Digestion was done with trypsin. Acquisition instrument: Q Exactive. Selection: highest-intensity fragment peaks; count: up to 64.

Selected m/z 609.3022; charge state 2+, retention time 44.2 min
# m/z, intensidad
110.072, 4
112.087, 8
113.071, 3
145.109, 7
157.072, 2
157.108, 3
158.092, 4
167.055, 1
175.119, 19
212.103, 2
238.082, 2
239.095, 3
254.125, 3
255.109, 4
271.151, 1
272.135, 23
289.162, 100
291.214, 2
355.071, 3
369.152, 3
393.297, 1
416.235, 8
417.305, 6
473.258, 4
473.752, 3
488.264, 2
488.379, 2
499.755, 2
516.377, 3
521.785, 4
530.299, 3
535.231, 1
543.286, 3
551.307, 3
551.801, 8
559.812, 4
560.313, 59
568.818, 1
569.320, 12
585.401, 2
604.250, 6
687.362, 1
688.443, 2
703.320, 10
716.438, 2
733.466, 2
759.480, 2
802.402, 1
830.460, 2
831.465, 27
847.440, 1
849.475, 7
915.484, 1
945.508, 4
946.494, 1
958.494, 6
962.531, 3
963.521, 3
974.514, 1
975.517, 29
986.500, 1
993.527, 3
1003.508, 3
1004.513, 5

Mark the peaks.
y1 at 175.12; y2 at 289.16; y4 at 535.23; b1 at 417.31; b2 at 516.38; y1-H2O at 157.11; y1-NH3 at 158.09; y2-H2O at 271.15; y2-NH3 at 272.14; y5-H3PO4 at 604.25; y6-H3PO4 at 703.32; b3-H3PO4 at 585.40; b4-H3PO4 at 716.44; b5-H3PO4 at 831.47; b5-H3PO4²⁺ at 416.24; b6-H3PO4 at 945.51; b6-H3PO4²⁺ at 473.26; a2 at 488.38; p-H3PO4²⁺ at 560.31; imm. R-NH3 at 112.09; cleaved tag at 145.11

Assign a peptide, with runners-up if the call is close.
(+144.10)-K(+144.10)VS(+79.97)MDNR 99%